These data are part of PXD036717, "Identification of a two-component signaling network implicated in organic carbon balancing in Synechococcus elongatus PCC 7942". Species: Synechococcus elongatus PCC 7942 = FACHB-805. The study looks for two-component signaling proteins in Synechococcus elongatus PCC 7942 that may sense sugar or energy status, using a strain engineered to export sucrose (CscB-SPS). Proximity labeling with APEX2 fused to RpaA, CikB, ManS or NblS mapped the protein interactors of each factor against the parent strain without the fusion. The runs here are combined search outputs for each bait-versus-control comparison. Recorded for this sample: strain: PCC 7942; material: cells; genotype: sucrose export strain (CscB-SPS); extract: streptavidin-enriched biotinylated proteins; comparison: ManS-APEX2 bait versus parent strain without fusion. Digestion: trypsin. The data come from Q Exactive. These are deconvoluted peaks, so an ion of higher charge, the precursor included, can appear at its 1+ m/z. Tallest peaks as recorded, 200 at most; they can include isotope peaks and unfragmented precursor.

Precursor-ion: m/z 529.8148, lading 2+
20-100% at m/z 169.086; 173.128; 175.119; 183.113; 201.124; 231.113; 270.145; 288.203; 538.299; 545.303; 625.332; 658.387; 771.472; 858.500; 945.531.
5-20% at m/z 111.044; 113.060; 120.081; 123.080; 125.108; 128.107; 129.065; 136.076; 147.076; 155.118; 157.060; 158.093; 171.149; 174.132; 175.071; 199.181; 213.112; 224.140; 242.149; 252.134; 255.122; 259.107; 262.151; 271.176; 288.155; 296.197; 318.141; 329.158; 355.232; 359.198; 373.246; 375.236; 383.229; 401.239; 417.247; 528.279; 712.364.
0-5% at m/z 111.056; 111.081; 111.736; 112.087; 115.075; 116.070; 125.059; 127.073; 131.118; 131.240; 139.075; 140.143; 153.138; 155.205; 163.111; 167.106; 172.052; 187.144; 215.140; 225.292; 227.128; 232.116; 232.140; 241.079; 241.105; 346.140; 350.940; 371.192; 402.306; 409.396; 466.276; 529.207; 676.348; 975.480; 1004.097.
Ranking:
  LSSLLQEIR (confidence 99%)
Modified residues: none
Theoretical neutral mass: 1057.6132 Da
Intensity explained: 65%
Bonds covered: 8 of 8
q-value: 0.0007
From protein: Uncharacterized protein (Synpcc7942_0013, Q31SC4)
Position in protein: 17-25
Species: Synechococcus elongatus
Assigned peaks:
m/z 112.087: immonium R-NH3
m/z 147.076: internal SS-CO
m/z 157.060: internal SS-H2O
m/z 158.093: y1-NH3
m/z 173.128: a2
m/z 174.132: a2 iso1
m/z 175.071: internal SS
m/z 175.119: y1
m/z 183.113: b2-H2O
m/z 201.124: b2
m/z 242.149: internal LQ
m/z 270.145: b3-H2O
m/z 271.176: y2-NH3
m/z 288.155: b3
m/z 288.203: y2
m/z 355.232: internal LLQ
m/z 371.192: internal LQE
m/z 373.246: a4
m/z 383.229: b4-H2O
m/z 401.239: b4
m/z 417.247: y3
m/z 545.303: y4
m/z 658.387: y5
m/z 771.472: y6
m/z 858.500: y7
m/z 945.531: y8